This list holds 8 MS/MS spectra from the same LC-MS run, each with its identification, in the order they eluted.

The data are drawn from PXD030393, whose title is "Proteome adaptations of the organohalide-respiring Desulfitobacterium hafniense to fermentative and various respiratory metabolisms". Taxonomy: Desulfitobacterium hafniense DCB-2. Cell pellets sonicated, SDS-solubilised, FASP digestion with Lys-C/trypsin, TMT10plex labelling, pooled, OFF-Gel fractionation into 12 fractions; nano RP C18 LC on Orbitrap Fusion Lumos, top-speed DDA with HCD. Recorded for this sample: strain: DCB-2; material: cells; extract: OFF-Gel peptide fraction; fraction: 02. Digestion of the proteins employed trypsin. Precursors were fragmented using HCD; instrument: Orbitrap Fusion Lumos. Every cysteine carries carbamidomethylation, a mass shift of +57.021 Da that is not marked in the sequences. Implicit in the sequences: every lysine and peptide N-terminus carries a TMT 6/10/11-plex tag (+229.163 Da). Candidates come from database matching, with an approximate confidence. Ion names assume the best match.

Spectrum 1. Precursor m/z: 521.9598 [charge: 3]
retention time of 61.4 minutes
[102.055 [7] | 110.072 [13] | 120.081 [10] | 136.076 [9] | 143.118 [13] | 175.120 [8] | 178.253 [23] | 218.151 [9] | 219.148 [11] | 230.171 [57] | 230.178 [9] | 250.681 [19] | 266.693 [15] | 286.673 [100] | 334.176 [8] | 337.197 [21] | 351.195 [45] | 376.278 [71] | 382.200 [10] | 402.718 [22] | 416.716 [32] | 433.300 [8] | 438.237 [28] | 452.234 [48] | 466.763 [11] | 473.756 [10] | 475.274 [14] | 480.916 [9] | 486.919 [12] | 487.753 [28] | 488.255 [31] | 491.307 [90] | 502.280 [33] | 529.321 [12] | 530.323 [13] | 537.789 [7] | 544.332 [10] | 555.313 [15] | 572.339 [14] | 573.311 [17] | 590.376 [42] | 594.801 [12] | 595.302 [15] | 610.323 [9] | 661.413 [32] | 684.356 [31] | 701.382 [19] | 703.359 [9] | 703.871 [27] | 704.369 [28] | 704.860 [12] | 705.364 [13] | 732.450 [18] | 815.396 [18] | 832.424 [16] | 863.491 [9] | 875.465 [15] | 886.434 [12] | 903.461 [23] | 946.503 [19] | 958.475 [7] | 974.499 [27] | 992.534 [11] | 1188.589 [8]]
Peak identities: 102.055 [immonium E]; 230.171 [intact tag]; 286.673 [b3²⁺]; 351.195 [b4²⁺]; 376.278 [y1]; 416.716 [b5²⁺]; 452.234 [b6²⁺]; 487.753 [b7²⁺]; 488.255 [y7-NH3²⁺]; 491.307 [y2]; 555.313 [b3-NH3]; 572.339 [b3]; 590.376 [y3]; 594.801 [b9²⁺]; 595.302 [b9²⁺ 13C]; 661.413 [y4]; 684.356 [b4-NH3]; 701.382 [b4]; 732.450 [y5]; 815.396 [b5-NH3]; 832.424 [b5]; 863.491 [y6]; 875.465 [a6]; 886.434 [b6-NH3]; 903.461 [b6]; 946.503 [a7]; 974.499 [b7]; 992.534 [y7]; 1188.589 [b9]
Possible identities:
1) RADEMAAVDK (99%)
Explained intensity: 64%

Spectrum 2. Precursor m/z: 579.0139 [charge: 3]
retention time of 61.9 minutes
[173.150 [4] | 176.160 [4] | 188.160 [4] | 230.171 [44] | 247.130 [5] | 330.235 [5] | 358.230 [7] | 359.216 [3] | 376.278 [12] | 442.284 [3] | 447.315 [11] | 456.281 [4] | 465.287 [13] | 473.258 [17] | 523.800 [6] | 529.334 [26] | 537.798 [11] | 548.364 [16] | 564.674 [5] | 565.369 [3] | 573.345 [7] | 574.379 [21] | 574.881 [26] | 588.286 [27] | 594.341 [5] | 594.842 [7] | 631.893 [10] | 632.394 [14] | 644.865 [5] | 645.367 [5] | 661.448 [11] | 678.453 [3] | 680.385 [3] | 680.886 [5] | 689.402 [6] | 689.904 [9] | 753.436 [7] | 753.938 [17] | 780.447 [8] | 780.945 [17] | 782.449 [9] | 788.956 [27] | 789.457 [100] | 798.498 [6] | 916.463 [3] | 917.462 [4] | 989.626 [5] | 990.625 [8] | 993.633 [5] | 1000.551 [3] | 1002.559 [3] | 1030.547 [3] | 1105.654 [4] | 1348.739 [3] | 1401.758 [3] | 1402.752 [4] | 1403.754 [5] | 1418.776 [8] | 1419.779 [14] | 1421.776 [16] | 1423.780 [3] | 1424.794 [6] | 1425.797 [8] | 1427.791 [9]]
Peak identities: 230.171 [intact tag]; 330.235 [a1]; 358.230 [b1]; 376.278 [y1]; 447.315 [y2]; 473.258 [b2]; 537.798 [b5²⁺]; 548.364 [y3]; 565.369 [y6-H2O²⁺]; 573.345 [precursor-NH3³⁺]; 574.379 [y6²⁺]; 574.881 [y6²⁺ 13C]; 588.286 [b3]; 594.341 [b6²⁺]; 594.842 [b6²⁺ 13C]; 631.893 [y7²⁺]; 632.394 [y7²⁺ 13C]; 644.865 [b7²⁺]; 645.367 [b7²⁺ 13C]; 661.448 [y4]; 680.385 [b8²⁺]; 680.886 [b8²⁺ 13C]; 689.402 [y8²⁺]; 689.904 [y8²⁺ 13C]
Possible identities:
1) QDDKELTAK (99%)
Explained intensity: 43%

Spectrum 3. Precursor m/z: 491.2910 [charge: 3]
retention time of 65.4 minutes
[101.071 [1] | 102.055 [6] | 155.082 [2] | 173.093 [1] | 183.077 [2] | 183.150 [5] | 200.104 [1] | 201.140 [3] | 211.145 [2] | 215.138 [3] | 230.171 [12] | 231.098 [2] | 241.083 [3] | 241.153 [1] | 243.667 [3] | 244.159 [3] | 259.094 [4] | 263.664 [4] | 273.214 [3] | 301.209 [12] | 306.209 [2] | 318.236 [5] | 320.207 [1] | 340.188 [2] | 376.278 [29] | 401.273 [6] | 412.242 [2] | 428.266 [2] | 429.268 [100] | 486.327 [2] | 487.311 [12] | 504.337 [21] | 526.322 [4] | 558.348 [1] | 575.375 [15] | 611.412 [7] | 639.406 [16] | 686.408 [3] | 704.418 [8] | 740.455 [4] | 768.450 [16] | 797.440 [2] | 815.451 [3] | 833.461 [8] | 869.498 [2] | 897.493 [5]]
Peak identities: 101.071 [immonium Q]; 102.055 [immonium E]; 183.150 [internal PL-CO]; 200.104 [internal AQ]; 211.145 [internal PL]; 230.171 [intact tag]; 231.098 [internal EE-CO]; 241.083 [internal EE-H2O]; 244.159 [y2-NH3²⁺]; 259.094 [internal EE]; 273.214 [a1]; 301.209 [b1]; 340.188 [internal PLE]; 376.278 [y1]; 401.273 [a2]; 412.242 [b2-NH3]; 429.268 [b2]; 486.327 [y2-H2O]; 487.311 [y2-NH3]; 504.337 [y2]; 526.322 [b3]; 558.348 [y3-NH3]; 575.375 [y3]; 611.412 [a4]; 639.406 [b4]; 686.408 [y4-H2O]; 704.418 [y4]; 740.455 [a5]; 768.450 [b5]; 815.451 [y5-H2O]; 833.461 [y5]; 869.498 [a6]; 897.493 [b6]
Possible identities:
1) AQPLEEAQK (99%)
Explained intensity: 91%

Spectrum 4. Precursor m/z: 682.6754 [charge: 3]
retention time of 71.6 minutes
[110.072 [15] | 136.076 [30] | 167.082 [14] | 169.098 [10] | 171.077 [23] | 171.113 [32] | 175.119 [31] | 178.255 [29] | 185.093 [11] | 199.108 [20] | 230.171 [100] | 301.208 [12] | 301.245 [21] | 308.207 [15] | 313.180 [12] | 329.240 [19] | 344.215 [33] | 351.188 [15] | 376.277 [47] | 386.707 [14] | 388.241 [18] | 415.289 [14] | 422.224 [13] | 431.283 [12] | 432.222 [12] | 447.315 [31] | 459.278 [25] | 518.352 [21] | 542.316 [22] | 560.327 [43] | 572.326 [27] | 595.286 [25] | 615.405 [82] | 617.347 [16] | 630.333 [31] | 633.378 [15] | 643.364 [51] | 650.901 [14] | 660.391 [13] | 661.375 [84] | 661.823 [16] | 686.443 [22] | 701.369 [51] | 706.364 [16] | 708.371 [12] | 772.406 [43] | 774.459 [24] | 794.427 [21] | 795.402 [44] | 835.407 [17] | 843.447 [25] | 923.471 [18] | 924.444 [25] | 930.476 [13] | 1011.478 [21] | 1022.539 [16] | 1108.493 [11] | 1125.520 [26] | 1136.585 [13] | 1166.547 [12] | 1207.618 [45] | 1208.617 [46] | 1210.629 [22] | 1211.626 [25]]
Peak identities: 136.076 [immonium Y]; 175.119 [y1]; 230.171 [intact tag]; 301.208 [b1]; 388.241 [b2]; 431.283 [a3]; 432.222 [y3]; 459.278 [b3]; 542.316 [b4-H2O]; 560.327 [b4]; 595.286 [y4]; 633.378 [a5]; 643.364 [b5-H2O]; 661.375 [b5]; 708.371 [y5]; 774.459 [b6]; 795.402 [y6]; 924.444 [y7]; 1011.478 [y8]; 1108.493 [y9-NH3]; 1125.520 [y9]
Possible identities:
1) ASATTIM(ox)NSESLYQER (99%)
Explained intensity: 39%

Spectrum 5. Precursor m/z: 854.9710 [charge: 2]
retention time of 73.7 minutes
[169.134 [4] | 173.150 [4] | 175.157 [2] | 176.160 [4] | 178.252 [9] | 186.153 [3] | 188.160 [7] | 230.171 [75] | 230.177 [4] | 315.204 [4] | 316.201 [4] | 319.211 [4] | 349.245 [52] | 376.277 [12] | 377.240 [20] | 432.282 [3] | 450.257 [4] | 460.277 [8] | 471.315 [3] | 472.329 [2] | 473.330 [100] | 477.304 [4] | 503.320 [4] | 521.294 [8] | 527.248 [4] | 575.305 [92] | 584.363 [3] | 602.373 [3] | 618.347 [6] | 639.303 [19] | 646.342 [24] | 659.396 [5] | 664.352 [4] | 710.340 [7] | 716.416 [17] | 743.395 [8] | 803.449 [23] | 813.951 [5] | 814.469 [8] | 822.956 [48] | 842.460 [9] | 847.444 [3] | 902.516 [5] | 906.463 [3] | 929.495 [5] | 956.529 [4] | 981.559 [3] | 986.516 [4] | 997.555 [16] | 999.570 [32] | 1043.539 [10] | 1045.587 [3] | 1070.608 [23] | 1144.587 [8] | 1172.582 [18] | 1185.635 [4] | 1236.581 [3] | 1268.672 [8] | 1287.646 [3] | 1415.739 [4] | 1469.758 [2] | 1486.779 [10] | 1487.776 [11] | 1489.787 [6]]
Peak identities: 230.171 [intact tag]; 376.277 [y1]; 450.257 [b2]; 646.342 [b4-H2O]; 664.352 [b4]; 1045.587 [y8]
Possible identities:
1) GYVDGLNNAEAK (90%)
Explained intensity: 15%
Likely interfering peptide: FM(ox)DAPVSGGEPK [z=2] - 473.330 [y2]; 602.373 [y3]; 639.303 [b3]; 659.396 [y4]; 710.340 [b4]; 716.416 [y5]; 803.449 [y6]; 902.516 [y7]; 906.463 [b6]; 999.570 [y8]; 1070.608 [y9]; 1185.635 [y10]; 1236.581 [b10]

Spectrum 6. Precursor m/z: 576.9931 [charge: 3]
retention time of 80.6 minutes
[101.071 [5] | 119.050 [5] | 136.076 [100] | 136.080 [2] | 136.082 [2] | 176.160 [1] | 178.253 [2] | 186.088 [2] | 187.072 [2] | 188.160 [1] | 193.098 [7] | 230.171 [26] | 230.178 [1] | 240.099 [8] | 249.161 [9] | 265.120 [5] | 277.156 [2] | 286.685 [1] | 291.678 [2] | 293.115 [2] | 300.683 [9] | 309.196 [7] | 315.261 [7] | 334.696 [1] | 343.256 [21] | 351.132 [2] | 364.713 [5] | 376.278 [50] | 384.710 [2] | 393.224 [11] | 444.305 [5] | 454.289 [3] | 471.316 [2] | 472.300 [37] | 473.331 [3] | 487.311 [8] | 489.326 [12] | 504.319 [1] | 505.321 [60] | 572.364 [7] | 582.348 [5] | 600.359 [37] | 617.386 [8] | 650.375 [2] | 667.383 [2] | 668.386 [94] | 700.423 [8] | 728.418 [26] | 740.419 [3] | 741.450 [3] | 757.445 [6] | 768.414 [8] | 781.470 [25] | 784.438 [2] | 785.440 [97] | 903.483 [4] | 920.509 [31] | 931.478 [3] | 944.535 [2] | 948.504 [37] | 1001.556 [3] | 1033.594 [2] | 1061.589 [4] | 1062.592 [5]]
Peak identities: 101.071 [immonium Q]; 136.076 [immonium Y]; 186.088 [internal QG]; 230.171 [intact tag]; 249.161 [internal YI-CO]; 265.120 [internal YE-CO]; 277.156 [internal YI]; 293.115 [internal YE]; 315.261 [a1]; 334.696 [y3²⁺]; 343.256 [b1]; 376.278 [y1]; 444.305 [a2]; 454.289 [b2-H2O]; 472.300 [b2]; 487.311 [y2-H2O]; 505.321 [y2]; 572.364 [a3]; 582.348 [b3-H2O]; 600.359 [b3]; 650.375 [y3-H2O]; 668.386 [y3]; 700.423 [a4]; 728.418 [b4]; 757.445 [a5]; 768.414 [b5-NH3]; 781.470 [y4]; 785.440 [b5]; 920.509 [a6]; 931.478 [b6-NH3]; 944.535 [y5]; 948.504 [b6]; 1001.556 [y6]; 1033.594 [a7]; 1061.589 [b7]; 1062.592 [b7 13C]
Possible identities:
1) LEQQGYIYEK (99%)
Explained intensity: 87%

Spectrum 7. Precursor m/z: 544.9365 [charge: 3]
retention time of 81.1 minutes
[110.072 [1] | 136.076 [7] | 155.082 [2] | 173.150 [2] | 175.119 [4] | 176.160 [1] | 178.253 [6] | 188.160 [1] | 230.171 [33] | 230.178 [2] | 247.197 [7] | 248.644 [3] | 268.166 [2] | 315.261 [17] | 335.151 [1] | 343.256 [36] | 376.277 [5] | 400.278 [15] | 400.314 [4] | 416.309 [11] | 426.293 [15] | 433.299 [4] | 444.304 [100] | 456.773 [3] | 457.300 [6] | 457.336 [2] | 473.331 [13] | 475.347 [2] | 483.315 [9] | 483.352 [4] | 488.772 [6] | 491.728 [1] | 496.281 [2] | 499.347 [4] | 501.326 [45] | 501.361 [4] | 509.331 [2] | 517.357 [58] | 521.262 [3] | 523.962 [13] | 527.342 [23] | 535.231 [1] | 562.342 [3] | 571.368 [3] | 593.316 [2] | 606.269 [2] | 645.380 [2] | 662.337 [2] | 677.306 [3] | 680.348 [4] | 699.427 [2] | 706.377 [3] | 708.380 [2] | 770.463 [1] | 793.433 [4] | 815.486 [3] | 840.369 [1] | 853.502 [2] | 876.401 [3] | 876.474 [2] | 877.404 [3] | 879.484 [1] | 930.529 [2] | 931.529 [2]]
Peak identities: 136.076 [immonium Y]; 175.119 [y1]; 230.171 [intact tag]; 335.151 [y2]; 535.231 [y4]; 593.316 [b3]; 606.269 [y5]; 662.337 [b4-H2O]; 677.306 [y6]; 680.348 [b4]; 793.433 [b5]; 840.369 [y7]
Possible identities:
1) AYESLYAAAECR (90%)
Explained intensity: 12%

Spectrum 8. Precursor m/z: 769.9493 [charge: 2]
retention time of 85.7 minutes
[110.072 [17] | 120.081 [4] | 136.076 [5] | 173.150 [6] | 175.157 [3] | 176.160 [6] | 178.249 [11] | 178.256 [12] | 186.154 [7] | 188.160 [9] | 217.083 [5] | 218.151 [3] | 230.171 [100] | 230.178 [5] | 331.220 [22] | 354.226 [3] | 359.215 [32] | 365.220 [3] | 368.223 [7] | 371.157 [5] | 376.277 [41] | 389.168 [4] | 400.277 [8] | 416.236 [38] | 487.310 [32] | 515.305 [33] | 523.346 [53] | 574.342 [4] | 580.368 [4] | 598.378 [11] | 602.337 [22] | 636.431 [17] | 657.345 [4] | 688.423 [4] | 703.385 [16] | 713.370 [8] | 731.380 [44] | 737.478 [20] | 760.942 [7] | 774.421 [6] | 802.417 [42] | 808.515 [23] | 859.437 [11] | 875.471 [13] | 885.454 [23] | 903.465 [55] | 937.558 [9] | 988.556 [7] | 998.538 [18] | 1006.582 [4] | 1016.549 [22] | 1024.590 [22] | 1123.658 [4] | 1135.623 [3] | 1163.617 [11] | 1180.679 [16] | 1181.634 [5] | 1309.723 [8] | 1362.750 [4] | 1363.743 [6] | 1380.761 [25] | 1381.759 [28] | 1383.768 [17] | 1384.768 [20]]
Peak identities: 120.081 [immonium F]; 217.083 [internal SE]; 230.171 [intact tag]; 331.220 [a1]; 359.215 [b1]; 376.277 [y1]; 389.168 [internal SEAT]; 416.236 [b2]; 487.310 [a3]; 515.305 [b3]; 523.346 [y2]; 574.342 [a4]; 602.337 [b4]; 636.431 [y3]; 703.385 [a5]; 713.370 [b5-H2O]; 731.380 [b5]; 737.478 [y4]; 760.942 [precursor-H2O²⁺]; 774.421 [a6]; 802.417 [b6]; 808.515 [y5]; 875.471 [a7]; 885.454 [b7-H2O]; 903.465 [b7]; 937.558 [y6]; 988.556 [a8]; 998.538 [b8-H2O]; 1006.582 [y7-H2O]; 1016.549 [b8]; 1024.590 [y7]; 1123.658 [y8]; 1135.623 [a9]; 1163.617 [b9]; 1180.679 [y9]
Possible identities:
1) EGVSEATIFK (99%)
Explained intensity: 75%